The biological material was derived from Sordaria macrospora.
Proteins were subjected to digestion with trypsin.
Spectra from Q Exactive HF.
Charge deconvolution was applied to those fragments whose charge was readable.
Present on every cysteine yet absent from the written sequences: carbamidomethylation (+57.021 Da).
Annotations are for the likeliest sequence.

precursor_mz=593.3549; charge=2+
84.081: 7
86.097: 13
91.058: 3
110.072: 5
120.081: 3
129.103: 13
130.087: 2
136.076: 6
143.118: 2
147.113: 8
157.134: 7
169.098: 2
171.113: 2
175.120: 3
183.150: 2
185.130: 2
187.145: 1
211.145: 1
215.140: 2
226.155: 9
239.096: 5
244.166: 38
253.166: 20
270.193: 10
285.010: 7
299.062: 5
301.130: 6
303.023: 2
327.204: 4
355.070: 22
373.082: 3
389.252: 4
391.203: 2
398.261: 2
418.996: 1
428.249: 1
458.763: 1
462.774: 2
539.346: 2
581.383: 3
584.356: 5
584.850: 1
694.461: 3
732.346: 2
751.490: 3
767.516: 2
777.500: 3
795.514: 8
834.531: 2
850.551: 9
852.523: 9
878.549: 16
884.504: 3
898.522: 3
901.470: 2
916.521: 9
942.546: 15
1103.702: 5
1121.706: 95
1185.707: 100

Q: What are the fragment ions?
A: y1 at 147.11; y2 at 244.17; y3 at 391.20; y8 at 916.52; y8 2+ at 458.76; b2 at 270.19; b5 at 581.38; b6 at 694.46; b7 at 795.51; b7 2+ at 398.26; b8 at 942.55; y1-H2O at 129.10; y1-NH3 at 130.09; y2-H2O at 226.16; y3-CH4SO at 327.20; y4-CH4SO at 428.25; y8-CH4SO at 852.52; b2-NH3 at 253.17; b7-H2O at 777.50; b7-H2O 2+ at 389.25; b8-CH4SO at 878.55; b8-H2O 2+ at 462.77; a7 at 767.52; parent-H2O 2+ at 584.36; parent-NH3 2+ at 584.85; parent at 1185.71; imm. K-NH3 at 84.08; imm. L/I at 86.10

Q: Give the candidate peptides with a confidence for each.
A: LRPLTLTM[+15.9949]PK
Reliability: confident, 99%

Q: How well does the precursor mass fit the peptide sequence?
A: The calculated m/z comes out at 593.3548, for an error of +0.1 ppm.